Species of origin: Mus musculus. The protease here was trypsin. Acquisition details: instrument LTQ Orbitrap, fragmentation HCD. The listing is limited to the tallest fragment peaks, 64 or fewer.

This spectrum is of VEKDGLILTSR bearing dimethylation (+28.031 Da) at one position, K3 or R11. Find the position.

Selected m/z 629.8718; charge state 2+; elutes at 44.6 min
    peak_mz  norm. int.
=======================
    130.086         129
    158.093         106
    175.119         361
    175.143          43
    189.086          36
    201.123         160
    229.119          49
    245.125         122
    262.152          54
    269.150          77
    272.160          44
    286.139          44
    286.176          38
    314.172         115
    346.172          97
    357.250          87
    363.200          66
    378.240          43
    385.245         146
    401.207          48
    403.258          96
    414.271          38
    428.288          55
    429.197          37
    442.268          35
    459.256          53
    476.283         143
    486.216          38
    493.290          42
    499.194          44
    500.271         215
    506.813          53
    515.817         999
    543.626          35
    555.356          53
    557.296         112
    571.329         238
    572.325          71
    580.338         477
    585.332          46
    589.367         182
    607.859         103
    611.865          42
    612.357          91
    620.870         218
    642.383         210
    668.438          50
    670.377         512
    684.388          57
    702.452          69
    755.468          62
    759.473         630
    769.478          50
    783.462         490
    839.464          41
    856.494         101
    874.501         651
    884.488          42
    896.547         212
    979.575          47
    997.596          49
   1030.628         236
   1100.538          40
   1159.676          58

On the basis of b6 at 670.377, y7 at 759.473 and y8 at 874.501, the site that fits is K3, not R11. VEK[Dimethyl]DGLILTSR, with K3 as the site.

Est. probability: 0.90
Assigned peaks: y9++ (515.817), y8 (874.501), y7 (759.473), b6 (670.377), b7 (783.462), y10++ (580.338), y1 (175.119), y10-H2O++ (571.329), y9 (1030.628), precursor-H2O++ (620.870), b4 (500.271), b8 (896.547), a6 (642.383), y5 (589.367), a2 (201.123), b3 (385.245), y4 (476.283), y2-NH3 (245.125), b5 (557.296), y1-NH3 (158.093), y8-H2O (856.494), y3-NH3 (346.172), a3 (357.250), y6 (702.452), y3 (363.200), a7 (755.468), y10 (1159.676), y2 (262.152), y4-NH3 (459.256), y9-H2O++ (506.813), b2 (229.119), b9 (997.596), int EK[Dimethyl]D (401.207), b9-H2O (979.575), int DGL (286.139), int K[Dimethyl]D (272.160), int EK[Dimethyl] (286.176), int TS (189.086), int K[Dimethyl]DGL (442.268)